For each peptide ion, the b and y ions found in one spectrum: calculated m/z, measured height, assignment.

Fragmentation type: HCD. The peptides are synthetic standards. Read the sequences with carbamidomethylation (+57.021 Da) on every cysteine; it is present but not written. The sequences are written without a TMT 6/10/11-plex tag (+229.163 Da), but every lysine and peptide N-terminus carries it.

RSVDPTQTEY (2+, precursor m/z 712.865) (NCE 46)
```
182.0812 17.6 y1
386.2713 13.2 b1
392.7294 7.3 b5++
443.2532 4.4 b6++
473.3033 8.8 b2
507.2825 5.9 b7++
572.3718 14.7 b3
687.3987 100.0 b4
784.4515 2.9 b5
885.4991 7.3 b6
1013.5577 1.5 b7
```

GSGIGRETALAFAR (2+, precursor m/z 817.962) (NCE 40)
```
175.1190 100.0 y1
246.1561 12.8 y2
287.1917 12.8 b1
374.2237 12.8 b2
393.2245 9.6 y3
431.2452 22.3 b3
464.2616 12.8 y4
494.2747 6.4 b8++
529.7932 11.7 b9++
544.3292 26.6 b4
577.3456 4.3 y5
586.3353 24.5 b10++
601.3507 11.7 b5
621.8538 33.0 b11++
631.3542 7.4 y12++
648.3828 10.6 y6
695.3880 19.2 b12++
730.9066 10.6 b13++
749.4304 17.0 y7
757.4518 5.3 b6
878.4730 9.6 y8
886.4944 2.1 b7
1058.5792 3.2 b9
1171.6632 3.2 b10
1242.7003 5.3 b11
1389.7688 3.2 b12
```

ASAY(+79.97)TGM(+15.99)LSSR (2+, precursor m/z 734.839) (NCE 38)
```
175.1190 79.0 y1
262.1510 37.0 y2
301.2073 100.0 b1
349.1830 48.0 y3
388.2393 40.0 b2
459.2765 37.0 b3
462.2671 36.0 y4
666.3239 5.0 y6
702.3062 38.0 b4
767.3716 4.0 y7
803.3538 15.0 b5
860.3752 52.0 b6
1007.4106 16.0 b7
1120.4948 6.0 b8
```